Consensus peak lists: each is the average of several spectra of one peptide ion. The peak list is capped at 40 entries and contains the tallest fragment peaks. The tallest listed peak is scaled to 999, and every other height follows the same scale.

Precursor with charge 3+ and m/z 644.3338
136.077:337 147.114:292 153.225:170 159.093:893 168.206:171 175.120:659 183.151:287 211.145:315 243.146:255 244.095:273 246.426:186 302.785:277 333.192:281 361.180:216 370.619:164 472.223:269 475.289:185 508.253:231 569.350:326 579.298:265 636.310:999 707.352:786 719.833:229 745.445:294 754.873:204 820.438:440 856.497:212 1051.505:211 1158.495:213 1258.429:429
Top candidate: GGEADSSLIAPLLAGAFADR
Reliability: 0.90
Molecular formula: C84H135N23O29
Calculated monoisotopic mass: 1929.9796 Da
Intensity explained: 38%
Cleavages seen: 8 of 19
Source protein: ATP-dependent RNA helicase HrpB (hrpB, P37024)
Residues: 480-499
Protein's organism: Escherichia coli
Residues the ladder does not order: G1-E3, A4-L12, A18-D19
Fragment matches: 175.120: y1, 244.095: b3, 361.180: y3, 508.253: y4, 579.298: y5, 636.310: y6, 707.352: y7, 820.438: y8

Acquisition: The specimen is from Escherichia coli. Tandem mass spectra were obtained by HCD.